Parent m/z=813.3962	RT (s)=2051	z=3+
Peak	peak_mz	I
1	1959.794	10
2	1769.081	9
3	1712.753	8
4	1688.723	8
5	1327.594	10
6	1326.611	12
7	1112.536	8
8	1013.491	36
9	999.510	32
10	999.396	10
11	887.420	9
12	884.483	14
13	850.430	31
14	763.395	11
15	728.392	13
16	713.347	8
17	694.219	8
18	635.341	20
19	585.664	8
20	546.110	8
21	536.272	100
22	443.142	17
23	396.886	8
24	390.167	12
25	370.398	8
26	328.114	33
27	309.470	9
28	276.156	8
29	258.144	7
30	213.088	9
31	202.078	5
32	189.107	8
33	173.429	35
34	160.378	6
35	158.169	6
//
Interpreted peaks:
internal-DP: 213.09
y2-H2O: 258.14
y2: 276.16
internal-DPD: 328.11
internal-PYE: 390.17
internal-DPDD: 443.14
y4: 536.27
y5: 635.34
b13++: 713.35
b6: 728.39
y6: 763.40
y7: 850.43
b8: 884.48
b9: 999.51
y8: 1013.49
b12: 1326.61
Shortlist:
* LKTQQEGVDPDDVYSQVPYEK [0.99]
Modified residues: none
Formula: C107H164N26O39
Calculated mass: 2437.1649 Da
Share of listed intensity explained: 67%
Neutral mass: 2437.167 Da
Order not fixed by the main ion series: L1-E6, G7-V8, P10-D12, P18-Y19, E20-K21

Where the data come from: Proteolysis: trypsin. Acquired on Orbitrap Fusion with HCD.